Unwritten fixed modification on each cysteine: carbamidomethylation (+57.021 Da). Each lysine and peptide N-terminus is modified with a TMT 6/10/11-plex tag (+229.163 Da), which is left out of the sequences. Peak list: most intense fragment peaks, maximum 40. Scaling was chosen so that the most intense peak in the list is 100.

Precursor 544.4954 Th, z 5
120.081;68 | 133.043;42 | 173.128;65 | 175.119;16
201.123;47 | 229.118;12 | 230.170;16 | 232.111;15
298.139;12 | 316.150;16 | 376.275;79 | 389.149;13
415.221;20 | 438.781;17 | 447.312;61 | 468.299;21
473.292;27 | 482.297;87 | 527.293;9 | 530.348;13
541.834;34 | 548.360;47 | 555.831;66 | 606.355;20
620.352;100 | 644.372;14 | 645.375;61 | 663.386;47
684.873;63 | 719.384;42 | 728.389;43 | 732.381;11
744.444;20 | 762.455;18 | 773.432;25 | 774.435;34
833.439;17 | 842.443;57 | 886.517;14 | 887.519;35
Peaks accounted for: 120.081 is imm. F, 133.043 is imm. C(cam), 173.128 is internal SL-CO, 201.123 is internal SL, 229.118 is internal LD, 230.170 is cleaved tag, 298.139 is internal SLD-H2O, 316.150 is internal SLD, 376.275 is y1, 389.149 is internal DLC, 438.781 is b4 2+, 447.312 is y2, 473.292 is b5-H2O 2+, 482.297 is b5 2+, 530.348 is y3-H2O, 548.360 is y3, 555.831 is b6 2+, 620.352 is b7 2+, 645.375 is y4-H2O, 663.386 is y4, 684.873 is b8 2+, 719.384 is b9-H2O 2+, 728.389 is b9 2+, 744.444 is y5-H2O, 762.455 is y5, 833.439 is b11-H2O 2+, 842.443 is b11 2+
Best candidate: KTSTSFEESLDLCVDTAK
Chance of being right: 99%
Competing matches: -
Mods: only the fixed ones
Precursor mass error: +0.2 ppm
Explained intensity: 81%
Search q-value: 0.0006
Order not shown by the fragments: K1-T4, L10-D11, L12-C13

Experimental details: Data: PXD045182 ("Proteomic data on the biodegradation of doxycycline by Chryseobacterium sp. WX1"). The sample analysed here came from Chryseobacterium sp. P567. Recorded for this sample: strain: WX1; material: cells; time: 24 h; medium: doxycycline degradation medium. Protein cleavage by trypsin. Peptides were fragmented with HCD and the spectra were recorded on Orbitrap Exploris 480.